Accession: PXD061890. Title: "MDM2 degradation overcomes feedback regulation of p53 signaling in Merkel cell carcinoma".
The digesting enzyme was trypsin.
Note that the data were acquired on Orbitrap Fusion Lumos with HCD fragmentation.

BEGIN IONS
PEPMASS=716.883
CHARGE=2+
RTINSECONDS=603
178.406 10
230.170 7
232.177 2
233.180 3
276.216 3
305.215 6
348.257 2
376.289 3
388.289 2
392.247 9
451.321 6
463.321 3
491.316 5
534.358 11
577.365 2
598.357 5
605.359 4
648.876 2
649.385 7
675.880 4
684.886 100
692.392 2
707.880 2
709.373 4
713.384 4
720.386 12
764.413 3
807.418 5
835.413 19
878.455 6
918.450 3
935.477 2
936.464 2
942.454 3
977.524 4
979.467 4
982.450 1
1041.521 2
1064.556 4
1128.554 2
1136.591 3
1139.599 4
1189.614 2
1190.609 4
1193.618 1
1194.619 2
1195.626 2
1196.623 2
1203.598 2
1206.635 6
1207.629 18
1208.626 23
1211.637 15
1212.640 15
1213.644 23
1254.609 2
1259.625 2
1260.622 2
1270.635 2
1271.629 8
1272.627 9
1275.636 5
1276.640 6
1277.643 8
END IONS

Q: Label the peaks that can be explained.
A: 305.215: tag ion, 392.247: b1, 451.321: y1, 463.321: a2, 491.316: b2, 534.358: y2-CH4SO, 577.365: a3, 598.357: y2, 605.359: b3, 649.385: y3-CH4SO, 684.886: precursor-CH4SO²⁺, 692.392: a4, 707.880: precursor-H2O²⁺, 713.384: y3, 720.386: b4, 764.413: y4-CH4SO, 807.418: a5, 835.413: b5, 878.455: y5-CH4SO, 918.450: b6-CH4SO, 942.454: y5, 977.524: y6-CH4SO, 982.450: b6, 1041.521: y6

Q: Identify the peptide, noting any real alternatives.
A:
#1 (+304.21)-SVNDDM(+15.99)K(+304.21), probability 99%

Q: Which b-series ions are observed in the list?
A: b1, b2, b3, b4, b5 and b6.

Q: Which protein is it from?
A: Mediator of RNA polymerase II transcription subunit 14 (MED14, O60244), residues 481 to 487.

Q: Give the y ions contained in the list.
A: y1, y2, y3, y5 and y6.